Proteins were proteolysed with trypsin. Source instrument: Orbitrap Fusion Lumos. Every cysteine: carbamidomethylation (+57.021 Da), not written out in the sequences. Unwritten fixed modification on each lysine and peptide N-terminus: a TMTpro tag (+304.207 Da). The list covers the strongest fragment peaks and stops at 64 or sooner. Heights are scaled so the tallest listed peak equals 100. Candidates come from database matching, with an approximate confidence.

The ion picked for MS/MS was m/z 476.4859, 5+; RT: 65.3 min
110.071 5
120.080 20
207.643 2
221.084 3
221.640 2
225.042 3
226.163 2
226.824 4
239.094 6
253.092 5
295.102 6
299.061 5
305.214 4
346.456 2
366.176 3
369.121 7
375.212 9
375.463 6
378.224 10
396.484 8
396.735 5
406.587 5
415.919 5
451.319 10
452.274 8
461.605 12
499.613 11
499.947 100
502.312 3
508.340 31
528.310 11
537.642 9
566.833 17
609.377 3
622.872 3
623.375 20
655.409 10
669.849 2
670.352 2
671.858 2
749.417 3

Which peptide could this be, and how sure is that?
HEKEIHDILFGK
Chance of being right: 0.99
Other possibilities: none

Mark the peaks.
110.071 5 imm(H)
120.080 20 imm(F)
207.643 2 n/a
221.084 3 n/a
221.640 2 b1++
225.042 3 n/a
226.163 2 y1++
226.824 4 n/a
239.094 6 n/a
253.092 5 int HD
295.102 6 n/a
299.061 5 n/a
305.214 4 intact tag
346.456 2 n/a
366.176 3 int IHD
369.121 7 n/a
375.212 9 n/a
375.463 6 n/a
378.224 10 b4+++
396.484 8 n/a
396.735 5 n/a
406.587 5 n/a
415.919 5 b5+++
451.319 10 y1+
452.274 8 n/a
461.605 12 b6+++
499.613 11 n/a
499.947 100 b7+++
502.312 3 b3++
508.340 31 y2+
528.310 11 n/a
537.642 9 b8+++
566.833 17 b4++
609.377 3 n/a
622.872 3 n/a
623.375 20 b5++
655.409 10 y3+
669.849 2 n/a
670.352 2 n/a
671.858 2 n/a
749.417 3 b7++

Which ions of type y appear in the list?
y1, y2 and y3.

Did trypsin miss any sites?
It contains 1, located after K3.

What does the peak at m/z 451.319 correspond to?
Ion: y1+. m/z: 451.319. Corresponds to the last residue (K), charge 1+.

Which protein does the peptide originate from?
Microcin C7 self-immunity protein (mccF, Q6MLQ7), residues 143 to 154.